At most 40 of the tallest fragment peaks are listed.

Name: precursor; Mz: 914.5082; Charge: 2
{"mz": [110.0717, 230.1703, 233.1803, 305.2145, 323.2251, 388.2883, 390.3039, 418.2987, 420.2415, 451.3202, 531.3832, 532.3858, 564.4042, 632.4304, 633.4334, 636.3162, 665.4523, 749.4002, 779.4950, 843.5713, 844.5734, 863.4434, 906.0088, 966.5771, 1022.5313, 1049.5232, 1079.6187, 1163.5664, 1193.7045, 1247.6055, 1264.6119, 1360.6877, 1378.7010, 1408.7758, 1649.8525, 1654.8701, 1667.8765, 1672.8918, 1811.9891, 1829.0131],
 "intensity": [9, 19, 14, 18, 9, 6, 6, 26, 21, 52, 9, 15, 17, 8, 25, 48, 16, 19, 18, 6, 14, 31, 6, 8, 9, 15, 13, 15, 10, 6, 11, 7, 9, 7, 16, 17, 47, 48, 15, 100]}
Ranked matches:
1. [TMTpro]-DTDINWNTLK[TMTpro] [99%]
Calculated mass: 1827.0024 Da
Error: -0.3 ppm
Share of listed intensity explained: 39%
Bond coverage: 8 of 9
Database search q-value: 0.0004
Measured neutral mass: 1827.002 Da
Residues whose order the peaks leave open: T2-D3
Marked peaks: 305.2145 -> intact tag, 420.2415 -> b1, 451.3202 -> y1, 564.4042 -> y2, 636.3162 -> b3, 665.4523 -> y3, 749.4002 -> b4, 779.4950 -> y4, 863.4434 -> b5, 1049.5232 -> b6, 1079.6187 -> y6, 1163.5664 -> b7, 1264.6119 -> b8, 1408.7758 -> y9

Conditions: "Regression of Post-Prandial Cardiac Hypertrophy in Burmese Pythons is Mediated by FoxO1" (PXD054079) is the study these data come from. In terms of species, the sample is from Python bivittatus. Recorded for this sample: material: heart ventricle tissue; mixed: pooled feeding timepoints (TMT multiplex). Enzyme: trypsin. Spectra were acquired on Q Exactive HF-X. The peak lists were processed by MaxQuant, which moves fragments of known charge to their 1+ m/z.